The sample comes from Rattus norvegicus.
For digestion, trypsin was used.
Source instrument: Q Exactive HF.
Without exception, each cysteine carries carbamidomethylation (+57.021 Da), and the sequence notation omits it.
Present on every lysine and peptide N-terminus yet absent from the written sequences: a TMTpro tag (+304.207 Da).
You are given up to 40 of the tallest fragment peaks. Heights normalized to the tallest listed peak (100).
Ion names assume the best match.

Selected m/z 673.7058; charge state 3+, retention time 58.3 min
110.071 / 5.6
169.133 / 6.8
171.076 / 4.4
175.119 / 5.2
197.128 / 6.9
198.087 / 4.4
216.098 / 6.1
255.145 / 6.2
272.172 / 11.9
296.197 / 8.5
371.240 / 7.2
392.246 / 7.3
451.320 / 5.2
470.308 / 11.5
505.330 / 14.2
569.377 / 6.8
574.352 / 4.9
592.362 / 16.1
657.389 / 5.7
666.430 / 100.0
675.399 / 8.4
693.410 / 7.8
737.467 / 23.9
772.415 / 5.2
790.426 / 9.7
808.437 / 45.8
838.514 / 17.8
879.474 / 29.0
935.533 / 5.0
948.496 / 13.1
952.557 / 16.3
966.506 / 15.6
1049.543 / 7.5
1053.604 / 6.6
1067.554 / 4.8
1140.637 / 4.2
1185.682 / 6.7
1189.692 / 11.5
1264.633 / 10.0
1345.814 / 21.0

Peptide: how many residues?
Residues: 17.

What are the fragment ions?
175.119 [y1], 272.172 [y2], 371.240 [y3], 470.308 [y4], 569.377 [y5], 666.430 [y6], 737.467 [y7], 838.514 [y8], 952.557 [y9], 1053.604 [y10], 1140.637 [y11], 392.246 [b1], 505.330 [b2], 592.362 [b3], 693.410 [b4], 808.437 [b5], 879.474 [b6], 966.506 [b7], 1067.554 [b8], 255.145 [y2-NH3], 935.533 [y9-NH3], 574.352 [b3-H2O], 675.399 [b4-H2O], 790.426 [b5-H2O], 948.496 [b7-H2O], 1049.543 [b8-H2O], 1264.633 [b10-H2O], 169.133 [internal PV-CO], 197.128 [internal PV], 198.087 [internal TN-H2O], 216.098 [internal TN], 296.197 [internal PVV]

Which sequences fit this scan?
SLSTDASTNTAPVVVPR
Probability correct: 0.99
Alternative assignments: none

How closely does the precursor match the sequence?
The error is -0.6 ppm, given a calculated m/z of 673.7062.

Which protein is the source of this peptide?
La ribonucleoprotein 4B (Larp4b, A0A8I6AUI4), residues 1540 to 1556.